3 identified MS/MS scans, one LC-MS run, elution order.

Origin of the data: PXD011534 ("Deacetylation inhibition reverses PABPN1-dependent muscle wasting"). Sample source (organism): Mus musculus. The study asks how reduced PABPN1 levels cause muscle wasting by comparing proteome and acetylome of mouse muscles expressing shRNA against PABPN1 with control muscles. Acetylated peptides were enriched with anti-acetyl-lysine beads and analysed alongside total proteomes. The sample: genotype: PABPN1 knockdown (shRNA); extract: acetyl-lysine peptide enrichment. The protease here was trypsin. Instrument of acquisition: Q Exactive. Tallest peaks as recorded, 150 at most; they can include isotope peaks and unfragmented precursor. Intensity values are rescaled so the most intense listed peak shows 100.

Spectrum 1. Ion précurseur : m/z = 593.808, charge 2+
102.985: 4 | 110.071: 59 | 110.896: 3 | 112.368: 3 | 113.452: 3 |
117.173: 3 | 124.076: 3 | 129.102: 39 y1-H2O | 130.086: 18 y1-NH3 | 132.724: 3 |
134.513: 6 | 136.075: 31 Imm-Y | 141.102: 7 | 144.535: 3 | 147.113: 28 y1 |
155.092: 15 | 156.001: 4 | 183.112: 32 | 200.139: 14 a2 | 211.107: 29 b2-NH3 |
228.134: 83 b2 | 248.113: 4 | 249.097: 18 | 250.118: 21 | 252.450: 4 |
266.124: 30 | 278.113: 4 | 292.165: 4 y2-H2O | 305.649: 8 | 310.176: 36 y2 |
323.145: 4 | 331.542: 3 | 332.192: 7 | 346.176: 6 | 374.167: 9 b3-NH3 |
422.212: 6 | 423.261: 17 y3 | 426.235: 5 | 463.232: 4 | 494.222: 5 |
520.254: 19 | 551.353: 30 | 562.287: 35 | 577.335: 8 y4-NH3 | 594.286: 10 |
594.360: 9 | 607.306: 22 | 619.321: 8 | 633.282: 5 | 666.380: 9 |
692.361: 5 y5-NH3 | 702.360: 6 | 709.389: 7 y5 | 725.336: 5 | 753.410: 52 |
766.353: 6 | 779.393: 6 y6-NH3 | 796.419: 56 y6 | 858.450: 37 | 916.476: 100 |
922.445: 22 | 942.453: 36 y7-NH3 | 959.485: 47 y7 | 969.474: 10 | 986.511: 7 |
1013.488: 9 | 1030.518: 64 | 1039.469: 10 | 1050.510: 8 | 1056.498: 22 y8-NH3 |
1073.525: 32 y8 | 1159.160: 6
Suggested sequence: INYSDK(+43.01)LYK (90%)
PTMs: carbamylation on K6; Intensity explained: 41%; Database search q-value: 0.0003; Organism: Mus musculus

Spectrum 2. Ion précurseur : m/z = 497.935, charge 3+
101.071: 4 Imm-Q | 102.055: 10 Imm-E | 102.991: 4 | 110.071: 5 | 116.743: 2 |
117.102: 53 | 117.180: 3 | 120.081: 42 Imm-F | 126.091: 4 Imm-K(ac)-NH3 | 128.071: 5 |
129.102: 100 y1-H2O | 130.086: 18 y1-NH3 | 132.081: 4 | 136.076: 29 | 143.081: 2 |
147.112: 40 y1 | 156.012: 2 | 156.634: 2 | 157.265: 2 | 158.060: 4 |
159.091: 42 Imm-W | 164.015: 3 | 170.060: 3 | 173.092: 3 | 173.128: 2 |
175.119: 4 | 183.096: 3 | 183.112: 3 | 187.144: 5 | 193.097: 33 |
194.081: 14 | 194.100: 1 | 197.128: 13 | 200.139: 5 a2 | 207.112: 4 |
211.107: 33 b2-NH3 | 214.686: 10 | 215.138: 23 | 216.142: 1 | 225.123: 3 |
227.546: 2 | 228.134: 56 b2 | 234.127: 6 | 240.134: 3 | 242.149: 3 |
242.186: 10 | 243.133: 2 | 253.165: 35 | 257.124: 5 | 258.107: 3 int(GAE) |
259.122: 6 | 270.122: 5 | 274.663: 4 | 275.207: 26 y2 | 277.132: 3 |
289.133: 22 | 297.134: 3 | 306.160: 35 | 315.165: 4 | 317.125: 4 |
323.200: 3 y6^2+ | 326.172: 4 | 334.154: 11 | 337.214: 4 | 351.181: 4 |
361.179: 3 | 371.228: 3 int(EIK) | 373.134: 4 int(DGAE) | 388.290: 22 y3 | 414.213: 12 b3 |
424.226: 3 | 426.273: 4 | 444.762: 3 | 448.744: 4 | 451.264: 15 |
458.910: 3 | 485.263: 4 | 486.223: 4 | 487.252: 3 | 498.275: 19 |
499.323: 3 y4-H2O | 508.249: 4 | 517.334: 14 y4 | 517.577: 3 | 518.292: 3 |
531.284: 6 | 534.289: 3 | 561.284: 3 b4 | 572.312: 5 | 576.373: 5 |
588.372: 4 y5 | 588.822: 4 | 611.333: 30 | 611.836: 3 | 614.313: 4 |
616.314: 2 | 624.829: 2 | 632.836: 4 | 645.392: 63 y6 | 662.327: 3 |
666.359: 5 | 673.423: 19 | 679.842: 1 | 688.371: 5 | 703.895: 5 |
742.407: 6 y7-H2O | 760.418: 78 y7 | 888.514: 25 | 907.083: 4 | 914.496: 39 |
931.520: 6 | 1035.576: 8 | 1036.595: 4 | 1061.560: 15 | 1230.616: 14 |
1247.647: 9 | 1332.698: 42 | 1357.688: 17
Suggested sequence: VQWFK(+42.01)DGAEIKK with an M+1 precursor (95%)
PTMs: acetylation on K5; Intensity explained: 43%; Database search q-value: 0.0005; Organism: Mus musculus

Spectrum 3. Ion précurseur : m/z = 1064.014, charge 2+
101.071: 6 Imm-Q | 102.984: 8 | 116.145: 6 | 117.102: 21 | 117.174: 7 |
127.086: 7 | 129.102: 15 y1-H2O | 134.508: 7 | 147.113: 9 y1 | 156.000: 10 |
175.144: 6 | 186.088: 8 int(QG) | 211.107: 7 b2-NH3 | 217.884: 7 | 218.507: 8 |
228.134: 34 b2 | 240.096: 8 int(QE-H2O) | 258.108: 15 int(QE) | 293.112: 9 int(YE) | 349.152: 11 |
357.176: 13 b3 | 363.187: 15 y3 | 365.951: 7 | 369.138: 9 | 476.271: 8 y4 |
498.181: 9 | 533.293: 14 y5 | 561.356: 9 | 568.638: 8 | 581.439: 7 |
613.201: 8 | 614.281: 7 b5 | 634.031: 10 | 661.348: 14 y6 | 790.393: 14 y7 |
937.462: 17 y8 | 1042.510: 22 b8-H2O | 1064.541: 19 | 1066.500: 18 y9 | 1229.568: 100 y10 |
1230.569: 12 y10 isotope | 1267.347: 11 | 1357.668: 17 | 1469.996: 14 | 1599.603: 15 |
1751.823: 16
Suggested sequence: VQEQELK(+42.01)YEFEQGLSEK with an M+1 precursor (99%)
PTMs: acetylation on K7; Intensity explained: 59%; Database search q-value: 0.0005; Organism: Mus musculus